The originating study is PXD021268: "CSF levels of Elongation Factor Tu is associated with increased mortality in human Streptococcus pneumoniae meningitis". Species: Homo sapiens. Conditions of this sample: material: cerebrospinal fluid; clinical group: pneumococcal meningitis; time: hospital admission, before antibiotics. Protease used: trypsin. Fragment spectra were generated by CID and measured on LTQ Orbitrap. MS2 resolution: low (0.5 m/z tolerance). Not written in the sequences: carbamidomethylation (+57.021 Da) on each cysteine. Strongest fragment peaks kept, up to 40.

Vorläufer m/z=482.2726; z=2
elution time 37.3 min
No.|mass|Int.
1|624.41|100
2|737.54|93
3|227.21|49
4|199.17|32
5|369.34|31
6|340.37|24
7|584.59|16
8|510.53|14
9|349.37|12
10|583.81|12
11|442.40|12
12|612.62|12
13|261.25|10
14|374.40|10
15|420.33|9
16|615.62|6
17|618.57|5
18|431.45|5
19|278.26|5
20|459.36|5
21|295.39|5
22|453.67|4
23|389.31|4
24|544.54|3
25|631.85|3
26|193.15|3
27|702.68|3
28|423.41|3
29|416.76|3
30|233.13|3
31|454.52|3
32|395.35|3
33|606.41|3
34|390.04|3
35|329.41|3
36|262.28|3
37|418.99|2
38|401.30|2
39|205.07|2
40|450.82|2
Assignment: IFLQVTSR
Estimated confidence: 30%
Competing matches: FLGLALSSR (prob. 5%); anything else (prob. 65%)
More than one sequence is compatible with the scan.
Measured neutral mass: 962.531 Da
Assignments for the first candidate: {"b2 +IF": 261.25, "b3 +L": 374.40, "a2": 233.13}